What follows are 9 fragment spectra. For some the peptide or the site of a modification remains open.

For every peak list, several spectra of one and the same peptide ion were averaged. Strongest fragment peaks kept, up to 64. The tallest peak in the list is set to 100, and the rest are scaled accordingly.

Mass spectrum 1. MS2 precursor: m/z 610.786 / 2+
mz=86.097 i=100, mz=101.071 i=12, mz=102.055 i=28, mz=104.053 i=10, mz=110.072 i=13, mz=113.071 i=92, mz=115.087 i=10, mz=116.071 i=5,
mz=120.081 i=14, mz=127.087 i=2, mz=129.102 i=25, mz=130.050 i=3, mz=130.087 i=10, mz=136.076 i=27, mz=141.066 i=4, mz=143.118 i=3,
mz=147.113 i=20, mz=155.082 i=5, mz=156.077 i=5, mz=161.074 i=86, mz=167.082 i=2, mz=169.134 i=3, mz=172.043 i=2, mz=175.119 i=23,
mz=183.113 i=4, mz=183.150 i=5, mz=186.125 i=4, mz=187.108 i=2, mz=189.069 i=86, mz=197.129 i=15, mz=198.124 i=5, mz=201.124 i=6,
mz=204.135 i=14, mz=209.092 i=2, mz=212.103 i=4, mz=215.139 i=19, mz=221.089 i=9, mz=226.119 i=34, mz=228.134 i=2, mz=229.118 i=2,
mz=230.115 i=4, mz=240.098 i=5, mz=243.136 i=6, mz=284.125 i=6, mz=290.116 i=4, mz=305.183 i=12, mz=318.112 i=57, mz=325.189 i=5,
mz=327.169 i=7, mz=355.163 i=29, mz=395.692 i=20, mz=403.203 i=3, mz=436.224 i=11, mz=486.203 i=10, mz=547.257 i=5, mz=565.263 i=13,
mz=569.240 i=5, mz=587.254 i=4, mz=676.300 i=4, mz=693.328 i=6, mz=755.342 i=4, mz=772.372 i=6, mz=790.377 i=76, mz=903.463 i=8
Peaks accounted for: {"y1": 147.113, "y2": 204.135, "y3": 305.183, "y4": 436.224, "y5": 565.263, "y6": 693.328, "y7": 790.377, "y7^2+": 395.692, "y8": 903.463, "b2": 189.069, "b3": 318.112, "y1-18": 129.102, "y1-17": 130.087, "y2-18": 186.125, "y2-17": 187.108, "y5-18": 547.257, "y6-17": 676.300, "y7-18": 772.372, "a2": 161.074, "a3": 290.116, "int. PQ-28": 198.124, "int. EI-28": 215.139, "int. PQ": 226.119, "int. EI": 243.136, "int. PQE": 355.163, "int. PQEM": 486.203, "int. PQEMT": 587.254, "imm L/I": 86.097, "imm Q": 101.071, "imm E": 102.055, "imm M": 104.053}
Match: GMEIPQEMTGK
ID confidence: very strong, 99%
PTMs: none
Cleavages seen: 9 of 10
Residues the ladder does not order: G1-M2

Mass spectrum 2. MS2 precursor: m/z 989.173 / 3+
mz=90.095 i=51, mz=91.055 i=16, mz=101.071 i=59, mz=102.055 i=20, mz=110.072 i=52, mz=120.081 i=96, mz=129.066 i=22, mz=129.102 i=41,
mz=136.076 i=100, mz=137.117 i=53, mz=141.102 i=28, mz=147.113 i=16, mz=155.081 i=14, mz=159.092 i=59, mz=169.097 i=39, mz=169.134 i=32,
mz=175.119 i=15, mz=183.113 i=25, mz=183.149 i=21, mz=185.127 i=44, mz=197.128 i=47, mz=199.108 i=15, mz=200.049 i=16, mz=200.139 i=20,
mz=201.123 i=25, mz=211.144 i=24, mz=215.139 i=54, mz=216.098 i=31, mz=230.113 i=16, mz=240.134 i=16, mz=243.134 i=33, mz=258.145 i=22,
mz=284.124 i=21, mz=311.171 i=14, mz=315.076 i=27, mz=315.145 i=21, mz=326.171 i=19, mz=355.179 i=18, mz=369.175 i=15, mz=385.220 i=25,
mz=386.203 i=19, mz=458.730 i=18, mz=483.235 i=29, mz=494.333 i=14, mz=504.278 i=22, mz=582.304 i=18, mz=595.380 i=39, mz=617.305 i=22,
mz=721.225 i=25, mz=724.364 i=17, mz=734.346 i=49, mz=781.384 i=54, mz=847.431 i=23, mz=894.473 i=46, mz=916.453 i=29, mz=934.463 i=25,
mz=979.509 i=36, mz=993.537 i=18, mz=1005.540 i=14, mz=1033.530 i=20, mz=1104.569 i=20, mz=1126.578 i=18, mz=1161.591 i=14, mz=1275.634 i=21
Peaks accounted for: {"y1": 147.113, "y4": 504.278, "y6": 724.364, "y7": 781.384, "y8": 894.473, "y9": 993.537, "b3": 385.220, "b6": 734.346, "b7": 847.431, "b8": 934.463, "b9": 1033.530, "b10": 1104.569, "b11": 1161.591, "b12": 1275.634, "y1-18": 129.102, "y2-17": 258.145, "y3-17": 386.203, "b2-17^2+": 120.081, "b8-18": 916.453, "b8-18^2+": 458.730, "a9": 1005.540, "int. PAW": 355.179, "imm Q": 101.071, "imm E": 102.055, "imm Y": 136.076, "imm W": 159.092}
Match: RVEGYEISVAGNITPAWQ(+0.98)VIGGYTQQK
ID confidence: strong, 90%
Competing matches: RVEGYEISVAGN(+0.98)ITPAWQVIGGYTQQK - very weak, 5%
The site of the modification is ambiguous.
PTMs: deamidation on Q18
Cleavages seen: 14 of 26
Residues the ladder does not order: R1-E3, G4-E6, I13-Q18, G22-Y23, T24-Q26

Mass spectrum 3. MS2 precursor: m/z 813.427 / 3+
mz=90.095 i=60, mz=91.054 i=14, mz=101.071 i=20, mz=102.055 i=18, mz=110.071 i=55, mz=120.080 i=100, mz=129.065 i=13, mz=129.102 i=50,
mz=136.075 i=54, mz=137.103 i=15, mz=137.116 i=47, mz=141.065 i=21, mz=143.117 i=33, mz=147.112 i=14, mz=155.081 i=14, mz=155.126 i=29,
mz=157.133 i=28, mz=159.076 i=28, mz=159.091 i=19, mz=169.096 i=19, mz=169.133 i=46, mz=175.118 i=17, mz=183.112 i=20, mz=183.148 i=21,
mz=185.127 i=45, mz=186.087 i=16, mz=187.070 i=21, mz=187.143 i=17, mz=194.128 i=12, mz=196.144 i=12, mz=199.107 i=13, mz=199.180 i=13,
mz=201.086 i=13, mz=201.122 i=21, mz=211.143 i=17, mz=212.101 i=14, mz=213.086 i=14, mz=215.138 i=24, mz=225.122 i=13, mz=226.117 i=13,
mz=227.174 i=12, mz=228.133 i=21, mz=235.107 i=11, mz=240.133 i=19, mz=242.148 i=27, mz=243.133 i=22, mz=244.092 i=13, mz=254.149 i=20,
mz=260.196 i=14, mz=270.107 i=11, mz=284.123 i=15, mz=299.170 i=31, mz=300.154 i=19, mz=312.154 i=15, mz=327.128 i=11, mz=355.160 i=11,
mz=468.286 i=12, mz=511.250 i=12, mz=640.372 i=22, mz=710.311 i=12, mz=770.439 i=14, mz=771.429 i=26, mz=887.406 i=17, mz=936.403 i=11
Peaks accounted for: {"b2": 185.127, "b5-17": 511.250, "a2": 157.133, "imm E": 102.055}
Match: ALLDN(+0.98)NIVPVINENDAVATAEIK(+0.98)
ID confidence: very weak, 20%
Competing matches: ALLDNNIVPVIN(+0.98)ENDAVATAEIK(+0.98) - very weak, 15%; ALLDNNIVPVINEN(+0.98)DAVATAEIK(+0.98) - very weak, 15%; ALLDNN(+0.98)IVPVINENDAVATAEIK(+0.98) - very weak, 10%; something unlisted - weak, 40%
The site of the modification is ambiguous.

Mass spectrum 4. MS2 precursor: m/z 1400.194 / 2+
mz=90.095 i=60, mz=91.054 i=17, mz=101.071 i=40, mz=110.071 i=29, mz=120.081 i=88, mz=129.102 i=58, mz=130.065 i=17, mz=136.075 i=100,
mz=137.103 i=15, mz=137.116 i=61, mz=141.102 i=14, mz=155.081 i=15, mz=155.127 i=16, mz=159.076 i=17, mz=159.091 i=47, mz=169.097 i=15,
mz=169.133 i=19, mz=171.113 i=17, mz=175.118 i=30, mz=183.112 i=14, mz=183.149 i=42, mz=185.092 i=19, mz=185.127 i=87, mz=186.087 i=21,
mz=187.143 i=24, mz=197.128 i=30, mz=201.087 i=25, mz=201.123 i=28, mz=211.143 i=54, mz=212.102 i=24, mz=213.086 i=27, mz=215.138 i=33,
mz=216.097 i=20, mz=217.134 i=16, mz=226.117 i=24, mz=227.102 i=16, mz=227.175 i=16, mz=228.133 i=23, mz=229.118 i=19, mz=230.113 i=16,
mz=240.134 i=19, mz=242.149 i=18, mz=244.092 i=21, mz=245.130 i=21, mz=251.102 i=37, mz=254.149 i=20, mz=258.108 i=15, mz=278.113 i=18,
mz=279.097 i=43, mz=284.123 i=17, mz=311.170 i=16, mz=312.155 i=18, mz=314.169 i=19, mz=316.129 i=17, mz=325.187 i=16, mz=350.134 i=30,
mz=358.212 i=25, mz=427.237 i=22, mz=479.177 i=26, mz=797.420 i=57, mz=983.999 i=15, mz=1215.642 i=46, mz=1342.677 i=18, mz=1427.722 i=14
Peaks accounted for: {"y1": 185.127, "y10": 1215.642, "y12": 1427.722, "y13^2+": 797.420, "y23^2+": 1342.677, "b2": 279.097, "b3": 350.134, "b4": 479.177, "a2": 251.102, "int. PDA": 284.123, "int. AEL": 314.169, "int. MLL": 358.212, "imm Q": 101.071, "imm Y": 136.075}
Match: DYAELLESVADR(+10.01)PDAEMLQTMLLR(+10.01)
ID confidence: strong, 90%
PTMs: a heavy SILAC label on R12 and a heavy SILAC label on R24
Cleavages seen: 8 of 23
Residues the ladder does not order: L5-D11, P13-D14, A15-L23

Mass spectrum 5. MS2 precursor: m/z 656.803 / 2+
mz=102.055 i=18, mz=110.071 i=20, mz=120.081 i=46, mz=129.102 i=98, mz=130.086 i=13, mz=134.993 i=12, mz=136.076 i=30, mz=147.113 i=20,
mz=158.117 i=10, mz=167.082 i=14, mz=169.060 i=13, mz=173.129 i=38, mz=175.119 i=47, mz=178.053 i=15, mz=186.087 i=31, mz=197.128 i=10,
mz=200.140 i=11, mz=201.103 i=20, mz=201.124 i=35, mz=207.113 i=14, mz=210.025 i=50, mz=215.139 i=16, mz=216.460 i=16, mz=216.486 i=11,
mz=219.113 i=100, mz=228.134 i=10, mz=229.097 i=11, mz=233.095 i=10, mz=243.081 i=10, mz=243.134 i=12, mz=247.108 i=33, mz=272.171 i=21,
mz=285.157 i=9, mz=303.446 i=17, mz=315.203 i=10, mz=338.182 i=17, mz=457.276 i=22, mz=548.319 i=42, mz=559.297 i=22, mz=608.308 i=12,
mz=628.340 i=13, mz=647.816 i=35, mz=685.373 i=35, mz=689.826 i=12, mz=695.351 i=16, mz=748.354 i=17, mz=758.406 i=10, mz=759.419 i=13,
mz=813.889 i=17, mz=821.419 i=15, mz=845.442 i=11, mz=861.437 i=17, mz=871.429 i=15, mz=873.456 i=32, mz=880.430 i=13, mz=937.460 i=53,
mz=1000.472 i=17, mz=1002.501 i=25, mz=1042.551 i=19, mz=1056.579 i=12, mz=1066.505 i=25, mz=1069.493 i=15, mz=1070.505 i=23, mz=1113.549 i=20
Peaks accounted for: {"y1": 175.119, "y2": 338.182, "y4": 548.319, "y5": 695.351, "y7": 880.430, "y8": 937.460, "y9": 1066.505, "b2": 247.108, "y6-64": 759.419, "y8-64": 873.456, "y9-64": 1002.501, "b2-18": 229.097, "a2": 219.113, "imm E": 102.055, "imm F": 120.081, "imm Y": 136.076}
Match: (+42.01)-GFEGGQM(+15.99)PLYR
ID confidence: very strong, 99%
PTMs: acetylation on the N-terminus and oxidation on M7
Cleavages seen: 7 of 10
Residues the ladder does not order: G1-F2, G5-Q6, P8-L9

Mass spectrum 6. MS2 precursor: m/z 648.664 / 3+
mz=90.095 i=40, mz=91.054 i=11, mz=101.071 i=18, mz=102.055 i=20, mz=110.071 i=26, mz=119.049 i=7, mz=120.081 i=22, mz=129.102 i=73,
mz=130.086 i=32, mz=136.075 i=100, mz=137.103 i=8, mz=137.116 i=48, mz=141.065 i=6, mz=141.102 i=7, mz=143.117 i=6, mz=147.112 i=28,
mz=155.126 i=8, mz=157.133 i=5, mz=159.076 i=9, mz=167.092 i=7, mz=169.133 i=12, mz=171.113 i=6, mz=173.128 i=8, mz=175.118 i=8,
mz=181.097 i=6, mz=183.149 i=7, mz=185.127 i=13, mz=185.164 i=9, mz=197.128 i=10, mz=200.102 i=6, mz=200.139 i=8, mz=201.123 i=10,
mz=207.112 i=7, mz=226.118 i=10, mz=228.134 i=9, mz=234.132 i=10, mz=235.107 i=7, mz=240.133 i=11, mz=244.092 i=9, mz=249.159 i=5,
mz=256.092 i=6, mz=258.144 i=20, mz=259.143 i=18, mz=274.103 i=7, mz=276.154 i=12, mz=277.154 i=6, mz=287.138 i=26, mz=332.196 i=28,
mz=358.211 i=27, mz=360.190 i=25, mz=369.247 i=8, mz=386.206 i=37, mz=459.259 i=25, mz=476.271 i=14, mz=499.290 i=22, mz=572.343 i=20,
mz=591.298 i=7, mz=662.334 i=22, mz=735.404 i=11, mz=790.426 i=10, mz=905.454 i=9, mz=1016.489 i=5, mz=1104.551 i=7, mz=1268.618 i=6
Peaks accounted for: {"y1": 147.112, "y2": 276.154, "y4": 476.271, "y5": 591.298, "y6": 662.334, "y7": 790.426, "y8": 905.454, "y10": 1104.551, "y1-18": 129.102, "y1-17": 130.086, "y2-18": 258.144, "y9-17": 1016.489, "int. ADS-18": 256.092, "int. ADS": 274.103, "imm Q": 101.071, "imm E": 102.055, "imm Y": 136.075}
Match: MLY(+57.02)VIYAQDKADSLEK
ID confidence: very strong, 99%
PTMs: carbamidomethylation on Y3
Cleavages seen: 8 of 15
Residues the ladder does not order: M1-Y6, A7-Q8, S13-L14

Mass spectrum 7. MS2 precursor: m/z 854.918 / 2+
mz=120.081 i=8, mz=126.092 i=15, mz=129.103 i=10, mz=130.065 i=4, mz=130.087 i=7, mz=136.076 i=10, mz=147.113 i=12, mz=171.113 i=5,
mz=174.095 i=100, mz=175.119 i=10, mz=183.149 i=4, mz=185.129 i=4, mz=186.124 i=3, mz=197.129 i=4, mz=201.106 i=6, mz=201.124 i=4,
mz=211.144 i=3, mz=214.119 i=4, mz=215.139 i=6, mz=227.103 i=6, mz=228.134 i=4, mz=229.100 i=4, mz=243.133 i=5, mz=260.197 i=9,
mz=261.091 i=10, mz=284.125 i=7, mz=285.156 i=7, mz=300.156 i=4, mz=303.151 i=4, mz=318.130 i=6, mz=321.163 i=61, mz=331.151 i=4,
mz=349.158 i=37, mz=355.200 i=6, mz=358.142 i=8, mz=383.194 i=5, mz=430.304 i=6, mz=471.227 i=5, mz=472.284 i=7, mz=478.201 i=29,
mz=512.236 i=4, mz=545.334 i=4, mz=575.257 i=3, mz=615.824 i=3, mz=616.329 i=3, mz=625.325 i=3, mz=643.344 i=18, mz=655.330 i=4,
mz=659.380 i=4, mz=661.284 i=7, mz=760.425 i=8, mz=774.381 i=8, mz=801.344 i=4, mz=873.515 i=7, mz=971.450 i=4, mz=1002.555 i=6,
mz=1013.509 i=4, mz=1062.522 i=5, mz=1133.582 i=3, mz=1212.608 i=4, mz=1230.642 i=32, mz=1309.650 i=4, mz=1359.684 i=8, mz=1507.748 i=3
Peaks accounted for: {"y1": 147.113, "y2": 260.197, "y4": 430.304, "y5": 545.334, "y6": 659.380, "y7": 760.425, "y8": 873.515, "y9": 1002.555, "y10": 1133.582, "y11": 1230.642, "y11^2+": 615.824, "y12": 1359.684, "y1-18": 129.103, "y1-17": 130.087, "y11-18": 1212.608, "imm F": 120.081, "y11^2+ iso1": 616.329}
Match: (+71.04)-MFEPMELTNDAVIK
ID confidence: very strong, 99%
PTMs: propionamide on the N-terminus
Cleavages seen: 11 of 13
Residues the ladder does not order: M1-F2, A11-V12

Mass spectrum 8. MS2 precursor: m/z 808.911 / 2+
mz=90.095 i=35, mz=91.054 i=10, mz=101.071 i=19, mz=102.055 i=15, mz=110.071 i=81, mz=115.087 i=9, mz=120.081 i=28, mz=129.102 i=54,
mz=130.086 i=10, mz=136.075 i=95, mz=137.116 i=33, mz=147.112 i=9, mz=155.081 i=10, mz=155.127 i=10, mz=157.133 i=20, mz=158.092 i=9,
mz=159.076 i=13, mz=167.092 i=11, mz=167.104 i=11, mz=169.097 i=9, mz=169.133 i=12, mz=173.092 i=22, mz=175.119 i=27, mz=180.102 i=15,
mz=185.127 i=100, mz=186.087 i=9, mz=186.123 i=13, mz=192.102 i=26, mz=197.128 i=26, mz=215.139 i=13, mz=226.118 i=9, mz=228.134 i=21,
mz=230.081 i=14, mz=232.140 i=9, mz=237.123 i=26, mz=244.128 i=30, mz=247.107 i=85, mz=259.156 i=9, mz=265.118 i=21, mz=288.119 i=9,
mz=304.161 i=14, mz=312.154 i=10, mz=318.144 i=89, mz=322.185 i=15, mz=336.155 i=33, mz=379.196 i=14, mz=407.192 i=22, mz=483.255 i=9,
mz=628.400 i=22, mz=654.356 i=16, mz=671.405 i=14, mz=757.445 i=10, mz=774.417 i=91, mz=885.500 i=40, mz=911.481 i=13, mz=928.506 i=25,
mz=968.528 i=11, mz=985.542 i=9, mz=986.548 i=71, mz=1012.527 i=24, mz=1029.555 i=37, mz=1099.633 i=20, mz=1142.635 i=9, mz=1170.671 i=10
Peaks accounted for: {"b2": 265.118, "b3": 336.155, "b4": 407.192, "b2-18": 247.107, "b3-18": 318.144, "a2": 237.123, "a4": 379.196, "int. TAA-18": 226.118, "int. TAA": 244.128, "imm E": 102.055, "imm H": 110.071, "imm Y": 136.075}
Match: YTAAIT(+43.01)GAEGK(+43.01)IHR(+43.01)
ID confidence: weak, 60%
Competing matches: something unlisted - weak, 40%

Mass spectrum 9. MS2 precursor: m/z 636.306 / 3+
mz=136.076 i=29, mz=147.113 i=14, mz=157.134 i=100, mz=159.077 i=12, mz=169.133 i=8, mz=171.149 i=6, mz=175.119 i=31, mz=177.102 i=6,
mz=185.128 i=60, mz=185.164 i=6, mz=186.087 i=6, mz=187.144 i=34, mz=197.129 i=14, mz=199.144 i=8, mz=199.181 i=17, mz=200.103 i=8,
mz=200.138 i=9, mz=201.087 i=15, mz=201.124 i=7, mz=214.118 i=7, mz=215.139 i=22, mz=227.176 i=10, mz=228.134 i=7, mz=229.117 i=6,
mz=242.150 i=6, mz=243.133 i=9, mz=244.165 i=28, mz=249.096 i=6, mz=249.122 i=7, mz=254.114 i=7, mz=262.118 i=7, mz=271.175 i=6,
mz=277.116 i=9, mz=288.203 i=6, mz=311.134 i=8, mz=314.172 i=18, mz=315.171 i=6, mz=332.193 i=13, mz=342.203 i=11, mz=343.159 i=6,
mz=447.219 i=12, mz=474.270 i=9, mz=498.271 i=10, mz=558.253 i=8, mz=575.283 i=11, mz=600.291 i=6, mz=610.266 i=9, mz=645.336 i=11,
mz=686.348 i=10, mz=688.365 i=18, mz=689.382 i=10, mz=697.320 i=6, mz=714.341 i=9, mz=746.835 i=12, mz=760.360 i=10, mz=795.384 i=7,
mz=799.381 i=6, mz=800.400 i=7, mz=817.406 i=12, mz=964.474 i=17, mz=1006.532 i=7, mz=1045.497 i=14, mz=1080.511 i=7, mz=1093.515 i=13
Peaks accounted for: {"y1": 147.113, "y3": 332.193, "y4": 447.219, "y5": 575.283, "y6": 688.365, "y7": 817.406, "b2": 215.139, "b6": 600.291, "b7": 714.341, "y3-17": 315.171, "y5-17": 558.253, "b2-18": 197.129, "b7-17": 697.320, "a2": 187.144, "a7": 686.348, "int. LAE": 314.172, "int. NVE": 343.159}
Match: TLAEGQNVEF(+0.98)EIQDGQK
ID confidence: very strong, 99%
PTMs: deamidation on F10
Cleavages seen: 9 of 16
Residues the ladder does not order: T1-L2, A3-Q6, V8-F10, G15-Q16

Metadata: Sample from Escherichia coli. Ions fragmented via HCD.